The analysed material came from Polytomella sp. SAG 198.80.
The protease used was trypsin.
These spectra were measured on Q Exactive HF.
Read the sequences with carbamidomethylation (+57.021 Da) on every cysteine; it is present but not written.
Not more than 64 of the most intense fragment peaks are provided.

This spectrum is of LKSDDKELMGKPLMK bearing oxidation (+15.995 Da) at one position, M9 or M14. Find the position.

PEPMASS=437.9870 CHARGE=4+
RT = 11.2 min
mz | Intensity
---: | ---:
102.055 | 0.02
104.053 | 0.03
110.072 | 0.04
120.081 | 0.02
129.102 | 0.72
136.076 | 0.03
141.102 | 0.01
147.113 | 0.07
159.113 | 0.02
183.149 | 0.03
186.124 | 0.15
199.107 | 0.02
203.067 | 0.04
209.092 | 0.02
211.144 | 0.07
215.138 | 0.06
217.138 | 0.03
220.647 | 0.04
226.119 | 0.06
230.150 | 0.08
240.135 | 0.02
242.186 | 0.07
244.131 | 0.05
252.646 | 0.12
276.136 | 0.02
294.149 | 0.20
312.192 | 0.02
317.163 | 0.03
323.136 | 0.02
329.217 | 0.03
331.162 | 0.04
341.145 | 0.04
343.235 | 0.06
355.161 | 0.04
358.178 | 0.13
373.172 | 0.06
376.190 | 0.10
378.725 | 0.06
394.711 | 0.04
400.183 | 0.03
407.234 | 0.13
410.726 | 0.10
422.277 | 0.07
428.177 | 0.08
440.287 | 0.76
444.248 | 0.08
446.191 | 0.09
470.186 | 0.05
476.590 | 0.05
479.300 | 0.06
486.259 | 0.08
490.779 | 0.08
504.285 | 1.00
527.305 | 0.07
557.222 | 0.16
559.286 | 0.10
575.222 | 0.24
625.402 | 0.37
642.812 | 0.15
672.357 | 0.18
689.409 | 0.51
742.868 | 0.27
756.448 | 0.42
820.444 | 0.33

Site = M14; peptide = LKSDDKELMGKPLM(+15.99)K. The modification must be on M14, not on M9, to fit y2 at 294.149, y4 at 504.285 and y6 at 689.409.

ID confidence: confident
Matched peaks:
102.06  immonium E
104.05  immonium M
129.10  y1-H2O
147.11  y1
220.65  y4-CH4SO++
230.15  y2-CH4SO
242.19  b2
244.13  y4-NH3++
252.65  y4++
276.14  y2-H2O
294.15  y2
312.19  b3-NH3
317.16  internal MGK
329.22  b3
331.16  internal KSD
343.24  y3-CH4SO
355.16  internal DKE-H2O
358.18  internal PLM(+15.99)
373.17  internal DKE
378.73  y7-CH4SO++
407.23  y3
410.73  y7++
440.29  y4-CH4SO
444.25  b4
446.19  internal KSDD
486.26  internal DKEL
504.29  y4
559.29  b10++
625.40  y6-CH4SO
689.41  y6
756.45  y7-CH4SO
820.44  y7